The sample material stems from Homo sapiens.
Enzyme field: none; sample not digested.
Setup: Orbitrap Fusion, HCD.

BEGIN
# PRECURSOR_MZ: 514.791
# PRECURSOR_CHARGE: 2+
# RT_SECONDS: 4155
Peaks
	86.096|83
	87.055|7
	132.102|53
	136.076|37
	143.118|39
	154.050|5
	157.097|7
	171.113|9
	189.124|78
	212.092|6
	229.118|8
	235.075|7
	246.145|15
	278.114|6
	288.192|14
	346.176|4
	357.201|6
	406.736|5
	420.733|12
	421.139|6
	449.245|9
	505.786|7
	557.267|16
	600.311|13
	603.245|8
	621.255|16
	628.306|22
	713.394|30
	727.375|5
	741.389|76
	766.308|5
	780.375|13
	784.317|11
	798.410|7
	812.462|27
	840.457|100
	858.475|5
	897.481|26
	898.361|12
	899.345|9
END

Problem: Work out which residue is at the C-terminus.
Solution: That is leucine or isoleucine (L/I).

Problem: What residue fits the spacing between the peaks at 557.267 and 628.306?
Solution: They sit 71.039 apart, and that matches alanine (A) (residue mass 71.037).

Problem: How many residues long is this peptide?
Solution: It contains 10 residues.

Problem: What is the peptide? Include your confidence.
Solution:
1. GLDRDALVGL | near certain

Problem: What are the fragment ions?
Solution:
86.096	imm L/I
132.102	y1
143.118	a2
157.097	int VG
171.113	b2
189.124	y2
229.118	int LD
288.192	y3
420.733	b8^2+
449.245	b9^2+
505.786	precursor-H2O^2+
557.267	b5
600.311	a6
628.306	b6
713.394	a7
741.389	b7
812.462	a8
840.457	b8
858.475	y8
897.481	b9
Further peaks fit a co-eluting peptide: SM(+15.99)ADSLYNI (2+, m/z 515.23): b2 235.075, y2 246.145, b4 421.139, b6 621.255, b7 784.317, b8 898.361